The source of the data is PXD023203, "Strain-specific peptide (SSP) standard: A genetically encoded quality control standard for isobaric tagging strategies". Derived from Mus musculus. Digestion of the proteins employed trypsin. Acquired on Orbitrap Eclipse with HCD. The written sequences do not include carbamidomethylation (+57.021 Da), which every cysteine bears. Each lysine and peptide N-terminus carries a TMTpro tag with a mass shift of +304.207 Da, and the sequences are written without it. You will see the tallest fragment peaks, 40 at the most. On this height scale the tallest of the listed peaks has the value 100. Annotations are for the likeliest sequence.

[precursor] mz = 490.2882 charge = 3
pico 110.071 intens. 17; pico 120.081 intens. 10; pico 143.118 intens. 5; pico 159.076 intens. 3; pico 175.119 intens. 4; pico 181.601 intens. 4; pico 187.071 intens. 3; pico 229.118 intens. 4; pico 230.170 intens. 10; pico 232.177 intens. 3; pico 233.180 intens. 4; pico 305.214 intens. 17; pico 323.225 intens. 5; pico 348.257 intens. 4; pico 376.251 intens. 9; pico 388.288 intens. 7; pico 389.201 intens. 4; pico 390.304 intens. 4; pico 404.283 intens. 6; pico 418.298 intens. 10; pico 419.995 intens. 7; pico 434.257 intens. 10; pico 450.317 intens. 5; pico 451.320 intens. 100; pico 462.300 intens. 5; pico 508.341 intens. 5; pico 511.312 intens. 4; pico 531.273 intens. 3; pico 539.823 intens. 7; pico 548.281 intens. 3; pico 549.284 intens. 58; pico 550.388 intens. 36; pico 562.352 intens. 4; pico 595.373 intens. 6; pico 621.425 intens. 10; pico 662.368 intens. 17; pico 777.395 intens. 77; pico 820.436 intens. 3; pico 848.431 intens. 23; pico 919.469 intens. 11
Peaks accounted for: {"y1 +K": 451.320, "y2 +V": 550.388, "y3 +A": 621.425, "b1 +E": 434.257, "b2 +D": 549.284, "b3 +I": 662.368, "b4 +D": 777.395, "b5 +A": 848.431, "b6 +A": 919.469, "b2-H2O": 531.273, "a5": 820.436, "int DA-CO": 159.076, "int DA": 187.071, "int DI": 229.118, "intact tag": 305.214}
Assignment: EDIDAAVK - very high, 99%
Calculated mass: 1467.8430 Da; Error: -0.2 ppm; Intensity explained: 71%; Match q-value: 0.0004; Protein match: Bifunctional glutamate/proline--tRNA ligase (Eprs1, Q8CGC7); Position in protein: 775-782; Protein's organism: Mus musculus; Observed mass: 1467.843 Da; Order not shown by the fragments: none